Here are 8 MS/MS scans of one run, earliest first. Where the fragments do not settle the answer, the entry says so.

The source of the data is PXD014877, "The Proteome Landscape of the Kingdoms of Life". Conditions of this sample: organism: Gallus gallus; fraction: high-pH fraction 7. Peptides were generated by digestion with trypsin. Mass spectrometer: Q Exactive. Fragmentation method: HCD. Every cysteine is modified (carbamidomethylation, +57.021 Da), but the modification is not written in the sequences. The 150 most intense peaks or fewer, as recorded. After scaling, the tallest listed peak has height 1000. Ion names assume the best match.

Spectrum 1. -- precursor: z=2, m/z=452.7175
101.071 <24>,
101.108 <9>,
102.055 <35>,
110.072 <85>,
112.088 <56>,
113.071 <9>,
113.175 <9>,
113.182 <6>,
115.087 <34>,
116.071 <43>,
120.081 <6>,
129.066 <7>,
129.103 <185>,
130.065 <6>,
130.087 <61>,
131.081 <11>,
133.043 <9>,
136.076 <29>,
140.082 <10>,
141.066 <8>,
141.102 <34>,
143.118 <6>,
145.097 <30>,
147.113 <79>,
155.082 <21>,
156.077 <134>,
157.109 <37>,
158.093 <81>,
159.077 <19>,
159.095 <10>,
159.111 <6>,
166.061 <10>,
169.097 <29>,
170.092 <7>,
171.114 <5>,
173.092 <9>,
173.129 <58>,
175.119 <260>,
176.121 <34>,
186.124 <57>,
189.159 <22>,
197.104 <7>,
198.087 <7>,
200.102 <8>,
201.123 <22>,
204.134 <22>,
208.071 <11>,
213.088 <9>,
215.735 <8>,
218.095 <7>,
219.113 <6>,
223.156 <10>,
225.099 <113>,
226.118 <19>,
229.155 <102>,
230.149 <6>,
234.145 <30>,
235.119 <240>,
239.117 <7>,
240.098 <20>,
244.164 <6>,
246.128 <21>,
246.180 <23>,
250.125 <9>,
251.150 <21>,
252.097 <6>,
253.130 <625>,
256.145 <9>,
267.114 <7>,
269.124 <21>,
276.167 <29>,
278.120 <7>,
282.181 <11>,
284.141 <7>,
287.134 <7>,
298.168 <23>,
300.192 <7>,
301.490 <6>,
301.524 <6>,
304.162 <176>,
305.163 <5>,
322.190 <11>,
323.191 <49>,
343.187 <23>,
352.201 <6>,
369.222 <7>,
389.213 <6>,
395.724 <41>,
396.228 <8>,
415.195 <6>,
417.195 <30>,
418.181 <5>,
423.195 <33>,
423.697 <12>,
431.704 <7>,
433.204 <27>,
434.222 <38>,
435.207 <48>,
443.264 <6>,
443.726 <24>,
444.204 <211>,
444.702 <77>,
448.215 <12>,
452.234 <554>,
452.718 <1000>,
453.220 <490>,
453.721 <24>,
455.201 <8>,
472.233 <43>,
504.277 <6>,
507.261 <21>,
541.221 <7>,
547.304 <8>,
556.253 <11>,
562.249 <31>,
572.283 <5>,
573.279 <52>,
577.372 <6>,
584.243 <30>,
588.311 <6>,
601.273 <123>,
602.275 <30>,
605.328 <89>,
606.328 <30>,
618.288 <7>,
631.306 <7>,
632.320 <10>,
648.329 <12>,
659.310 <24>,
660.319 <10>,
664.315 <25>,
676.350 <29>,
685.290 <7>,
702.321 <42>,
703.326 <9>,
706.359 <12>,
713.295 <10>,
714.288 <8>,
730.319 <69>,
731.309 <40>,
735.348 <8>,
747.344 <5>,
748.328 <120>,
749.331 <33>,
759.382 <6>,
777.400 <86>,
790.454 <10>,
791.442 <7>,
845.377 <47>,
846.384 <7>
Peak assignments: nothing assigned
Call: no peptide assigned

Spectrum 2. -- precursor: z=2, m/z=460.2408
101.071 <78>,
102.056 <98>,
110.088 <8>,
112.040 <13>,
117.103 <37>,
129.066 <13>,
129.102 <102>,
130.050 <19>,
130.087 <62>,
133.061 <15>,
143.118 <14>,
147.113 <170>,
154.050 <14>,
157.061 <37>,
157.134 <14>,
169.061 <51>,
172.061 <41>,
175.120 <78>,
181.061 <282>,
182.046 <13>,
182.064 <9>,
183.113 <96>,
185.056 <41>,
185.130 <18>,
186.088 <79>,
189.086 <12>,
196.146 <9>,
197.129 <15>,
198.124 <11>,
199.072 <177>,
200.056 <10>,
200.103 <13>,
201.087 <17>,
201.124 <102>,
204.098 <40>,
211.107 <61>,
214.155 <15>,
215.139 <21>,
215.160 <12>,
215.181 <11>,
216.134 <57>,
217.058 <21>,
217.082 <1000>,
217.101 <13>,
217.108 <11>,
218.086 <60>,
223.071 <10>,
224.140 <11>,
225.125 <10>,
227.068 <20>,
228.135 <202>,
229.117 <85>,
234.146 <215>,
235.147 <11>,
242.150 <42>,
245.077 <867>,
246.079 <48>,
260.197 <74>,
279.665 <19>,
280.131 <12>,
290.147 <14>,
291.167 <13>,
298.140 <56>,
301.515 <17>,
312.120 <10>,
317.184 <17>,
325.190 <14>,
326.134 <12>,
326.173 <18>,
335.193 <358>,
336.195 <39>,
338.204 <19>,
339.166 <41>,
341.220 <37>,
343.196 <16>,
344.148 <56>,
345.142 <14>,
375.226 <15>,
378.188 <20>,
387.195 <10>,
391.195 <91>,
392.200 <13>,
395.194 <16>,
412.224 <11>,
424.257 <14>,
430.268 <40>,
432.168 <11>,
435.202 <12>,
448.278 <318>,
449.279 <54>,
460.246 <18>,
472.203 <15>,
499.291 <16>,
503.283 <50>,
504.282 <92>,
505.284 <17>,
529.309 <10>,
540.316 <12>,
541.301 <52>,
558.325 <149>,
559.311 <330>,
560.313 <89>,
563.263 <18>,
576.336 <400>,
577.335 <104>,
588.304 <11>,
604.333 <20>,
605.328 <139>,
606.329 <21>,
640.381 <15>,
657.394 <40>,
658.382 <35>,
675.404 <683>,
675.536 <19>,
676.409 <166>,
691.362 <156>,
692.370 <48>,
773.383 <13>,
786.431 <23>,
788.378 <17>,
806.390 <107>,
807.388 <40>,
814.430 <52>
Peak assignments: y1 at 147.11 | y2 at 234.15 | y3 at 335.19 | y4 at 448.28 | y5 at 576.34 | y6 at 675.40 | y6++ at 338.20 | b2 at 245.08 | b3 at 344.15 | b4 at 472.20 | y1-H2O at 129.10 | y1-NH3 at 130.09 | y2-H2O at 216.13 | y3-H2O at 317.18 | y4-H2O at 430.27 | y5-H2O at 558.33 | y5-NH3 at 559.31 | y5-H2O++ at 279.67 | y6-H2O at 657.39 | y6-NH3 at 658.38 | y7-H2O at 786.43 | b2-H2O at 227.07 | b3-H2O at 326.13 | a2 at 217.08 | int TS at 189.09 | int LT-H2O at 197.13 | int EV-CO at 201.12 | int EV-H2O at 211.11 | int QL-CO at 214.16 | int LT at 215.14 | int VQ at 228.14 | int EV at 229.12 | int QL at 242.15 | int QLT-H2O at 325.19 | int VQL at 341.22 | int QLT at 343.20 | Q immonium at 101.07 | E immonium at 102.06 | a2 isotope at 218.09 | y2 isotope at 235.15 | b2 isotope at 246.08 | y3 isotope at 336.20 | y4 isotope at 449.28 | y5-NH3 isotope at 560.31 | y5 isotope at 577.34 | y6 isotope at 676.41
Call: DEVQLTSK
Match probability: 95%

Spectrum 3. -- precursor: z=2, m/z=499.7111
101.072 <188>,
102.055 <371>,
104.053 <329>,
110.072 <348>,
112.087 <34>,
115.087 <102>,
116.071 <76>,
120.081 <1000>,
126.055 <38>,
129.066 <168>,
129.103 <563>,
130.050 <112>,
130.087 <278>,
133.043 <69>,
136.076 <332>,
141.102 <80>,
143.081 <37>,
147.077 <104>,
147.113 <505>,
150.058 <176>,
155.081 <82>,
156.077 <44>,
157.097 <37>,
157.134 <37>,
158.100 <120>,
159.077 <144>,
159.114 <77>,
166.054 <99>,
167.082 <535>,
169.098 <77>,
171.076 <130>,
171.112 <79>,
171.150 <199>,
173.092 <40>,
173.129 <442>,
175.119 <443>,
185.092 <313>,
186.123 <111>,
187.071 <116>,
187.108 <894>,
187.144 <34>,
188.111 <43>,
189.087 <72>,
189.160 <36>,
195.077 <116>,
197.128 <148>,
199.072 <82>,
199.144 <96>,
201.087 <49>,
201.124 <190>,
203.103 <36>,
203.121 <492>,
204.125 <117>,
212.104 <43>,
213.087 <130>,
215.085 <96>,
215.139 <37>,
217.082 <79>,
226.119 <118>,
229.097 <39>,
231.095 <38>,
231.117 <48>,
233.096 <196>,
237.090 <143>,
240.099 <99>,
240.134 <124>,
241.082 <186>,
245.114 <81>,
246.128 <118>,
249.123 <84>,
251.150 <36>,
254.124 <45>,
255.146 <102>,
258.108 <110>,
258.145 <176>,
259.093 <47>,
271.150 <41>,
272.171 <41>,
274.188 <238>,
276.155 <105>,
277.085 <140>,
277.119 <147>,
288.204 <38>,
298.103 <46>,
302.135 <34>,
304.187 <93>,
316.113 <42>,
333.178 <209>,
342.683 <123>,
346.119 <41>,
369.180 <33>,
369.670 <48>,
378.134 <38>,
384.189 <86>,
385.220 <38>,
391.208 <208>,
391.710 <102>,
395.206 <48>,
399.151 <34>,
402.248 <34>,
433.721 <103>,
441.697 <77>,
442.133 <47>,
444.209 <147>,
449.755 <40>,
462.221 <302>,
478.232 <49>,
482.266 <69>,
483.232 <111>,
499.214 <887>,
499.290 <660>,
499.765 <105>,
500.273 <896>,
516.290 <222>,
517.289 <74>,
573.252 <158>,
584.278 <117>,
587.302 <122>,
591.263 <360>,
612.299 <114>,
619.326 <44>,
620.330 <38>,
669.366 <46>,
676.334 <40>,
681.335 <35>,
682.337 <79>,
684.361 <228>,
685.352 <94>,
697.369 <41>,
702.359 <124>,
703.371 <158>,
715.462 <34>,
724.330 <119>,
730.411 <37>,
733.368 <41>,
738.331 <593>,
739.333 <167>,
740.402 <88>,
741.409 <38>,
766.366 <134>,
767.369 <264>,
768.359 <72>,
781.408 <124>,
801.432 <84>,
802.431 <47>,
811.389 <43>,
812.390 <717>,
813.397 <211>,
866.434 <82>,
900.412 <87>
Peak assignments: y1 at 147.11 | y2 at 276.16 | y3 at 333.18 | y4 at 462.22 | y5 at 591.26 | y6 at 738.33 | y6++ at 369.67 | y1-H2O at 129.10 | y1-NH3 at 130.09 | y2-H2O at 258.15 | y4-H2O at 444.21 | y5-H2O at 573.25 | a1 at 102.06 | a2 at 233.10 | int EEG-H2O at 298.10 | int EEG at 316.11 | M immonium at 104.05 | F immonium at 120.08 | y6 isotope at 739.33
Call: EMFEEGEK
Match probability: 98%

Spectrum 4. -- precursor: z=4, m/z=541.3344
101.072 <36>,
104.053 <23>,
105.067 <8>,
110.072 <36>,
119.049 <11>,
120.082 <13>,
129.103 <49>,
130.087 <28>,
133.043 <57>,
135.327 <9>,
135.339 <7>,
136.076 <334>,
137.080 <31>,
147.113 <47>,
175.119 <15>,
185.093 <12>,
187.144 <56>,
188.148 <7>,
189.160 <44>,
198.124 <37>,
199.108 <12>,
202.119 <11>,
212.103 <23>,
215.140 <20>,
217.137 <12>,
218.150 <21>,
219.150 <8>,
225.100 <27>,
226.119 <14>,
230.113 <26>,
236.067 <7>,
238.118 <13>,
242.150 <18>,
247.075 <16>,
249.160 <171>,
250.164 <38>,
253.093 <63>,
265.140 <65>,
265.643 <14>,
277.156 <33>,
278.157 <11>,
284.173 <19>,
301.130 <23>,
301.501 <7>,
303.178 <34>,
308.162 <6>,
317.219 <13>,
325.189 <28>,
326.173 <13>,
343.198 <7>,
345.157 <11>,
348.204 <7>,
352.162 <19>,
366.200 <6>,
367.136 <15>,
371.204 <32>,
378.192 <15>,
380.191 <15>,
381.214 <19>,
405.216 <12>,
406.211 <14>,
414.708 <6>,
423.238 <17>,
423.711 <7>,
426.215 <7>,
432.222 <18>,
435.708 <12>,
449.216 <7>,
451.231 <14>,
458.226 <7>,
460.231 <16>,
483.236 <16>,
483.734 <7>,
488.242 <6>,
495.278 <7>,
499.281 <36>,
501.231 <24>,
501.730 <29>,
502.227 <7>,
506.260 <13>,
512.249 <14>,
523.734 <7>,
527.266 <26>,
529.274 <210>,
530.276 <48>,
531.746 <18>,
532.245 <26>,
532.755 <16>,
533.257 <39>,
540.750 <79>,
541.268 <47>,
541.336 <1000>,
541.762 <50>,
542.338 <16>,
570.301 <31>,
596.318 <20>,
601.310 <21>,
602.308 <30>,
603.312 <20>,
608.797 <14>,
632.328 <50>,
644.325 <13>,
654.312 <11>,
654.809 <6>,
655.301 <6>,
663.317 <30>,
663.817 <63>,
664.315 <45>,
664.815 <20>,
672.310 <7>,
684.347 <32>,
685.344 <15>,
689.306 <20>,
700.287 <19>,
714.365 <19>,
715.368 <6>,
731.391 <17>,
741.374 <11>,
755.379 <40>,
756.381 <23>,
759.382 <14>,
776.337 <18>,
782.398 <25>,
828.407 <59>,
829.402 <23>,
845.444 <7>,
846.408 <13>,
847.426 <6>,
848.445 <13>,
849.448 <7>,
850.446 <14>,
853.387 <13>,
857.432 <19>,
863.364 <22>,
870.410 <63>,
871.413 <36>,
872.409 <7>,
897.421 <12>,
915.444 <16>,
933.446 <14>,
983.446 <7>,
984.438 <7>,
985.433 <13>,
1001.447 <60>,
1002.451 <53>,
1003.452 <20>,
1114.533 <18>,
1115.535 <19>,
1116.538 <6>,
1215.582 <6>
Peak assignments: nothing assigned
Call: unknown

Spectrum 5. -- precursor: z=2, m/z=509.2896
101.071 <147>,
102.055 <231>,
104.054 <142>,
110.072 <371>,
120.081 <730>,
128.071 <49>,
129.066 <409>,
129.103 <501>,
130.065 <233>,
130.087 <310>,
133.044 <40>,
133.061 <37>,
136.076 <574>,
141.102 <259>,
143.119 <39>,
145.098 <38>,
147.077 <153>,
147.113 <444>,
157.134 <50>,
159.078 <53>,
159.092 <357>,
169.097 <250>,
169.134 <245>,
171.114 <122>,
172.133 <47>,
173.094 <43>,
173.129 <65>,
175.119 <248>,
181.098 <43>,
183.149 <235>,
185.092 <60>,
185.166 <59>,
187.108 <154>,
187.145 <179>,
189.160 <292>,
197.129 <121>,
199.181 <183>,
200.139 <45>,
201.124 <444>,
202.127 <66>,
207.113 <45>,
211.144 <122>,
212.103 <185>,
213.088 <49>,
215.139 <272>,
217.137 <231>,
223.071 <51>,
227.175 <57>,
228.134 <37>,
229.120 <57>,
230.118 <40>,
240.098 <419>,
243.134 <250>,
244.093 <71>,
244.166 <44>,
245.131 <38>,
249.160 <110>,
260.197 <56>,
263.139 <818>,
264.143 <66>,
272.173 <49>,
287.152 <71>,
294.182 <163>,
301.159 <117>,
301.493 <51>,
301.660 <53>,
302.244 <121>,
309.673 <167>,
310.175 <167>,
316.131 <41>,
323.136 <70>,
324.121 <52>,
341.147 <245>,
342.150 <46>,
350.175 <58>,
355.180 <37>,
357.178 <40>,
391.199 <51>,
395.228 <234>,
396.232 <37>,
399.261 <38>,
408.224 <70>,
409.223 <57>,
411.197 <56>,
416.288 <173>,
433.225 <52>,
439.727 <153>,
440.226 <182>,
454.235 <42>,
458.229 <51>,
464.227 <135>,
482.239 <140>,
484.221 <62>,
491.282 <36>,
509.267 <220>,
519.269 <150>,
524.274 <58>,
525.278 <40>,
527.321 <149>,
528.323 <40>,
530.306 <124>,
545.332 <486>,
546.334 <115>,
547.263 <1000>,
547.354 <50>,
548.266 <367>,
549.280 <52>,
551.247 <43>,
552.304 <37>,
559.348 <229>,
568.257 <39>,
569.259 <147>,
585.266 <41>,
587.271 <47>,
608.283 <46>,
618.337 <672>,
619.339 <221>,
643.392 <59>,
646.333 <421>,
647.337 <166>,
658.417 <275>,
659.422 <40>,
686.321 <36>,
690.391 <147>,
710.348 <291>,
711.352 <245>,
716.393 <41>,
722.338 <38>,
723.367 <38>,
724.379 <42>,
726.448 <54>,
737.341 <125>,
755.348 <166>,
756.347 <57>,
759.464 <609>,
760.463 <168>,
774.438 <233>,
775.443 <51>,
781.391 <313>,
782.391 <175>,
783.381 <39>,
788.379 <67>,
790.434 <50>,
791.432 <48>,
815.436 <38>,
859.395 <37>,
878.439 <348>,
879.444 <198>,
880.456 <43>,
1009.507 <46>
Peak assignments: nothing assigned
Call: not identified
Part of the spectrum fits: FRENVPAWETFK, 3+, precursor 508.59. Ions: y1 at 147.11 | y2 at 294.18 | y3 at 395.23 | y4 at 524.27 | b4 at 547.26 | b5 at 646.33 | y5 at 710.35 | y6 at 781.39 | y7 at 878.44

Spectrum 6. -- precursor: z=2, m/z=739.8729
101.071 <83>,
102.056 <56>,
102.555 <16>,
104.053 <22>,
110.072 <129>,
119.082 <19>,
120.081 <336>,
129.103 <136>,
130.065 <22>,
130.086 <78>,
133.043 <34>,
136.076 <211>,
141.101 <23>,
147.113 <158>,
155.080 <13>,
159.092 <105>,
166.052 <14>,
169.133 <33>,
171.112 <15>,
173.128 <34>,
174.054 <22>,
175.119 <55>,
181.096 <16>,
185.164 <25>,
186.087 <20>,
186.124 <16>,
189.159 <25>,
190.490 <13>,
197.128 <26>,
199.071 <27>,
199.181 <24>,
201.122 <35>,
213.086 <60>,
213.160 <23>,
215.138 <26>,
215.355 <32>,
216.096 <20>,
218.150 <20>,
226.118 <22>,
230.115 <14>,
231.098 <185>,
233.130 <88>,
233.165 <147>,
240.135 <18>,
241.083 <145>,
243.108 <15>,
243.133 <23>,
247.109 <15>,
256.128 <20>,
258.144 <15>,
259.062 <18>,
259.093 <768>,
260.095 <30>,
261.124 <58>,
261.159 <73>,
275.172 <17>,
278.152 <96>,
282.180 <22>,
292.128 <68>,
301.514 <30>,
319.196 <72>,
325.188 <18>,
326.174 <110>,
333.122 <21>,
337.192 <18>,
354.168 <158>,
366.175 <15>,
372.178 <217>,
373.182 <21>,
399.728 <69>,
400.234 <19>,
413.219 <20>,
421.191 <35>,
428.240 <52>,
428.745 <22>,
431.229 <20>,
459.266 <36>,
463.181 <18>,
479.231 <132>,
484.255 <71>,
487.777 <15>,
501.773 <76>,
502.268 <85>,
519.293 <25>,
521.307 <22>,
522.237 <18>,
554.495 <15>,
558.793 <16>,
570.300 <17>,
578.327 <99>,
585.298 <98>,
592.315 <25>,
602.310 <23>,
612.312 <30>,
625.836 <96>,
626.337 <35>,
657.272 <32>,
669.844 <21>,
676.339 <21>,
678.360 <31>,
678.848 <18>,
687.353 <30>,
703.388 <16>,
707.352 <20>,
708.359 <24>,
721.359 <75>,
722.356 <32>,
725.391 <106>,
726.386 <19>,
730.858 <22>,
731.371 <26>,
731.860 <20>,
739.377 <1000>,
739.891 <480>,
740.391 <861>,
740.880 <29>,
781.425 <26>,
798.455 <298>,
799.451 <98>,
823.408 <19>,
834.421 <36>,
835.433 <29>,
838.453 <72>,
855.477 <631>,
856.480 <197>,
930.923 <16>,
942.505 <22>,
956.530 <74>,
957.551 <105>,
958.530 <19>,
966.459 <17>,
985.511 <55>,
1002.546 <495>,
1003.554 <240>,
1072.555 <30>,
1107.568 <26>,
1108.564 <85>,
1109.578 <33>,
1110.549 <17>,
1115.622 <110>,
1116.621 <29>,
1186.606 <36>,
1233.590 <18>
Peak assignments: nothing assigned
Call: not identified

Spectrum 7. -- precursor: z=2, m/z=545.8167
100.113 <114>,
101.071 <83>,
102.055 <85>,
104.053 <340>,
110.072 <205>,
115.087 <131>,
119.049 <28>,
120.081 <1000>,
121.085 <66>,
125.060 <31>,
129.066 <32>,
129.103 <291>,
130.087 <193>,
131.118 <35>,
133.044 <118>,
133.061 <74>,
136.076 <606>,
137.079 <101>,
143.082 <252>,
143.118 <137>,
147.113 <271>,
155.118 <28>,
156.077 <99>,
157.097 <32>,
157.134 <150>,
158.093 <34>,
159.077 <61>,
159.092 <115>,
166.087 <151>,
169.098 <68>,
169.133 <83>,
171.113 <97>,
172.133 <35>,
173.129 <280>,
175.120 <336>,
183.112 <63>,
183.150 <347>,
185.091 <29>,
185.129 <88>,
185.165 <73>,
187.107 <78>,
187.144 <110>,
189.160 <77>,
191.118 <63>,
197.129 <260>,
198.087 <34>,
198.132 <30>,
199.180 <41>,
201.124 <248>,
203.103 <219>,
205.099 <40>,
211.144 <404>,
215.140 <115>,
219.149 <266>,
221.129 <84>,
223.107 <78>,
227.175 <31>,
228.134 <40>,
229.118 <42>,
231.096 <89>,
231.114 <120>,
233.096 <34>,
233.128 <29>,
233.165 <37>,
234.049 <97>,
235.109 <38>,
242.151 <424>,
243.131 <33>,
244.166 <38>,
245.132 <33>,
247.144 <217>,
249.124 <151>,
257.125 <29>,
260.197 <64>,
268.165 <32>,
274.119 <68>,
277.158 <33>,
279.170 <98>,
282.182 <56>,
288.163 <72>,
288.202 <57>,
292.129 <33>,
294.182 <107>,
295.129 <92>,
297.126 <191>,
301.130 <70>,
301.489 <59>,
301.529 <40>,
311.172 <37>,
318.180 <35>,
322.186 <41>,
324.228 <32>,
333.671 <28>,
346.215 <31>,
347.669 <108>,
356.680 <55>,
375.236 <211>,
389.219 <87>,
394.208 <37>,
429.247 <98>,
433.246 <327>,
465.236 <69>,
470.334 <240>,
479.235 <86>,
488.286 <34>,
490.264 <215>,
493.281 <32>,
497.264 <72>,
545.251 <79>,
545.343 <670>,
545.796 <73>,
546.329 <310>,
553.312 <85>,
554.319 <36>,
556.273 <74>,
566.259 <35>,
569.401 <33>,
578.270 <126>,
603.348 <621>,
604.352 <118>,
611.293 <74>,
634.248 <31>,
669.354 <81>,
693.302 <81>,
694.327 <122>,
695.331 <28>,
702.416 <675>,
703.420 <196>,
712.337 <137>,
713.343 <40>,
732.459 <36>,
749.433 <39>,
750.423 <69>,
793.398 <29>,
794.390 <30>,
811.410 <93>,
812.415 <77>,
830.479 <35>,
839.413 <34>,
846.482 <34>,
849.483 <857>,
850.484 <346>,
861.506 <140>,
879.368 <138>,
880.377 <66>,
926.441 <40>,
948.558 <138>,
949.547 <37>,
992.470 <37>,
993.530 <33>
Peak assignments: y1 at 175.12 | y3 at 375.24 | y4 at 490.26 | y5 at 603.35 | y6 at 702.42 | y7 at 849.48 | y8 at 948.56 | b2 at 143.08 | b3 at 242.15 | b4 at 389.22 | b5 at 488.29 | y1-NH3 at 158.09 | a2 at 115.09 | int AVF at 318.18 | int VFV at 346.22 | F immonium at 120.08 | F immonium isotope at 121.09 | y5 isotope at 604.35 | y6 isotope at 703.42 | y7 isotope at 850.48
Call: AAVFVLDTVR
Match probability: 95%

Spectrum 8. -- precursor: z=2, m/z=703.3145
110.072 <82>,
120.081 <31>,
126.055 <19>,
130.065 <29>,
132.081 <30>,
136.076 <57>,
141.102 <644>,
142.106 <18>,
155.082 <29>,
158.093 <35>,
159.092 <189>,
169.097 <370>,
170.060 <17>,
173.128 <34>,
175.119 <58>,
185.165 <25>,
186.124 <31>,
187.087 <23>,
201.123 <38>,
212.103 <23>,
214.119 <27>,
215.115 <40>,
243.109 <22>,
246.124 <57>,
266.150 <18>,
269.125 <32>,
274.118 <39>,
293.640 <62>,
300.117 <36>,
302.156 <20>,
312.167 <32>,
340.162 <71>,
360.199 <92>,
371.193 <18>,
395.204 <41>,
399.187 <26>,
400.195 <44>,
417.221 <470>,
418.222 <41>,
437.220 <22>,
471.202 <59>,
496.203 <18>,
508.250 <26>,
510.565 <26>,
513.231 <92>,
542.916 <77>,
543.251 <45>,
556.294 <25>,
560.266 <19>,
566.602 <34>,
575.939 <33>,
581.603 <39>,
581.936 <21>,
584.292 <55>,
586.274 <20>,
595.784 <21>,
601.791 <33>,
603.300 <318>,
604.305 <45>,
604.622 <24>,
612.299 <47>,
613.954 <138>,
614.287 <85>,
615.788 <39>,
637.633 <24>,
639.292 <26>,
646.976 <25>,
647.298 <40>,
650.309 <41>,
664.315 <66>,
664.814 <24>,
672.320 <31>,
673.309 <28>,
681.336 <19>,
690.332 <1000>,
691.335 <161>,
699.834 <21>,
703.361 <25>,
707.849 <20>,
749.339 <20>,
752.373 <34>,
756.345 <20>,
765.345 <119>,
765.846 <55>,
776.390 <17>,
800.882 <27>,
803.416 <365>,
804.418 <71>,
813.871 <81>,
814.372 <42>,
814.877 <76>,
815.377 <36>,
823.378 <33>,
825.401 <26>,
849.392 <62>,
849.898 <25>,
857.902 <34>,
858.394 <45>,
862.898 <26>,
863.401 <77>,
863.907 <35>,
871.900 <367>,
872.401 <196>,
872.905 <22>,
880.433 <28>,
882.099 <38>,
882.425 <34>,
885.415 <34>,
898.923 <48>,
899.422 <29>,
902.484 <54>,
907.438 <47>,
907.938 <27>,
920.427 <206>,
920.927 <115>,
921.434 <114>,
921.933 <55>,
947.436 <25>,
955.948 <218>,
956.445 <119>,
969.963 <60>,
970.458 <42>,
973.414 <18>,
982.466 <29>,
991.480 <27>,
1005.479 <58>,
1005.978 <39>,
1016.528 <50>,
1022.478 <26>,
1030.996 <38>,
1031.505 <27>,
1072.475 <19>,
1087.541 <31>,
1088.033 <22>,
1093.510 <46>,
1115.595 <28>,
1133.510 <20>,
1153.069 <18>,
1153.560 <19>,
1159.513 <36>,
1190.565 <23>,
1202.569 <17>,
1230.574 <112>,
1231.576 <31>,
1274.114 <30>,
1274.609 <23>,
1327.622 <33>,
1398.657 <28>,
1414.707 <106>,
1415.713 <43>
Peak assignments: nothing assigned
Call: no reliable match